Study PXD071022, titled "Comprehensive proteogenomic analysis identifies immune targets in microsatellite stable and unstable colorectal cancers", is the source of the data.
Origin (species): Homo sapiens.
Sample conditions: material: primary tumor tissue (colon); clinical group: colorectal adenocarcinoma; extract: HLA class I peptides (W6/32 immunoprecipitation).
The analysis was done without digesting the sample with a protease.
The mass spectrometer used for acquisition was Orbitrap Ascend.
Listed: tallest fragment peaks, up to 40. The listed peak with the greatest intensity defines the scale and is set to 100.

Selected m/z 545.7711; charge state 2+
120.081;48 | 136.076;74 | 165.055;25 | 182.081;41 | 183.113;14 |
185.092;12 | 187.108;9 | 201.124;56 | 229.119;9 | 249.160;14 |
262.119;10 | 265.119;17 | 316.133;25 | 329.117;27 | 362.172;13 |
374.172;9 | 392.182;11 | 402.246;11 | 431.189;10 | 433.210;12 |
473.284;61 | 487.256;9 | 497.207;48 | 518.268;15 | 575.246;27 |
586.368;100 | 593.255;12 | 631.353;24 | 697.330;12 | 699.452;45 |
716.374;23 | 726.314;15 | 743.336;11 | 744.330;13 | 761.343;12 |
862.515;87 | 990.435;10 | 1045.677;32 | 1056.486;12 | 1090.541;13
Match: NPYTIFHQA, about even
Measured neutral mass: 1089.528 Da
Assignments:
136.076: imm Y
120.081: imm F
716.374: y6
Probably co-isolated: EVYIIAVQR (2+), giving b2 229.119, b3 392.182, y3 402.246, y4 473.284, y5 586.368, y6 699.452, y7 862.515